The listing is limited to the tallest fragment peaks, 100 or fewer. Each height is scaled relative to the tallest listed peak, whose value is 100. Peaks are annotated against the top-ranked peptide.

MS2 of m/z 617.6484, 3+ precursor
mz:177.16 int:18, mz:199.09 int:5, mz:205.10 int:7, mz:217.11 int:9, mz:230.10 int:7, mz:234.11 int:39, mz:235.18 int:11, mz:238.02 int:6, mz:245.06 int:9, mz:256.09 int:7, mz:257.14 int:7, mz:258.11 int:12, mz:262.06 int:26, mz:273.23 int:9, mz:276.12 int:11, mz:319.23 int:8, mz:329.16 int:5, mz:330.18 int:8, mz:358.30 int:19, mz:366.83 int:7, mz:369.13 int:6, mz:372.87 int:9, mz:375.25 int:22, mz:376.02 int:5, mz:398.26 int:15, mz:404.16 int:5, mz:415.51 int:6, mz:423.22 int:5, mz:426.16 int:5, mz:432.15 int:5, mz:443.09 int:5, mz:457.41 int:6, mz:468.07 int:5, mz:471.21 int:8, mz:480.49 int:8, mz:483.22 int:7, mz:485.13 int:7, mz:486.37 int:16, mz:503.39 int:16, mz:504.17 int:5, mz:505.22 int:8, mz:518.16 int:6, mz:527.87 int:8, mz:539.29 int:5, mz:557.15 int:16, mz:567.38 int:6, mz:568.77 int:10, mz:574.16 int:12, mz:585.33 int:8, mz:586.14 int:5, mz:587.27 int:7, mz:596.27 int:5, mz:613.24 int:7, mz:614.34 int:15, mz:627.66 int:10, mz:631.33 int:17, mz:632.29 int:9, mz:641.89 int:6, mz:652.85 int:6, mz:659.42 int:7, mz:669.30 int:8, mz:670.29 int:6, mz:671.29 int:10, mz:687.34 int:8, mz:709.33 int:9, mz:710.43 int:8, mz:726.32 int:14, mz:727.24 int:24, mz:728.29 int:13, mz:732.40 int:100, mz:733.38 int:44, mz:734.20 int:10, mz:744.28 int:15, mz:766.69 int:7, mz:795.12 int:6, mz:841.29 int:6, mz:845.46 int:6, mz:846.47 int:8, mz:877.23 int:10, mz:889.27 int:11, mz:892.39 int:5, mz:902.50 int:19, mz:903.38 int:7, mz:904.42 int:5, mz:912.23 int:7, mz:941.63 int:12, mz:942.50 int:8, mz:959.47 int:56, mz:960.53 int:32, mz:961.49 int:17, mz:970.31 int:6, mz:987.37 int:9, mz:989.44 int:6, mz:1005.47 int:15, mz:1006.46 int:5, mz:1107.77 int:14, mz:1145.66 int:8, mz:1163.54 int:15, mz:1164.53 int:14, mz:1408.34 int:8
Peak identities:
732.40,y6
959.47,y9
733.38,y6 13C
234.11,a2
960.53,y9 13C
262.06,b2
727.24,b8-NH3
375.25,y3
902.50,y8
631.33,y5
557.15,b6-NH3
503.39,b11++ or y4
614.34,y5-NH3
744.28,b8
1163.54,y11
1005.47,b11
398.26,b4-H2O
726.32,b8-H2O
1164.53,y11 13C
728.29,b8-NH3 13C
258.11,y2-H2O
574.16,b6
276.12,y2
372.87,b8++
245.06,b2-NH3
632.29,y5 13C
687.34,b7
669.30,b7-H2O
480.49,y9++
319.23,b3
903.38,y8 13C
613.24,y5-H2O
366.83,y6++
795.12,y16++
845.46,y7
423.22,y7++
1006.46,b11 13C
Shortlist:
#1 NFGPTGIGFGGLTQQVEK as its M+1 isotope, tentative
Measured neutral mass: 1849.923 Da (M+1 peak)

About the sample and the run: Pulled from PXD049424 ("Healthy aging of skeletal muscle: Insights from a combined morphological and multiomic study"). Organism(s): Homo sapiens. Label-free proteomic profiling of healthy human skeletal muscle biopsies from two groups, to describe molecular differences in muscle under physiological conditions. The proteomes of the two groups were compared as part of a combined morphological, transcriptomic and proteomic study. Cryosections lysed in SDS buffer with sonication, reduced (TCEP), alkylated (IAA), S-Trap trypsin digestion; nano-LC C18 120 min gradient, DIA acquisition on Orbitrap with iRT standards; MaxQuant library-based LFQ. Recorded for this sample: material: skeletal muscle biopsy; clinical group: healthy (no neuromuscular disorder); extract: whole tissue protein lysate, tryptic digest. Digestion enzyme: trypsin. Acquisition: HCD on Orbitrap Fusion Lumos. Fragment masses are of low resolution, good to about 0.5 m/z.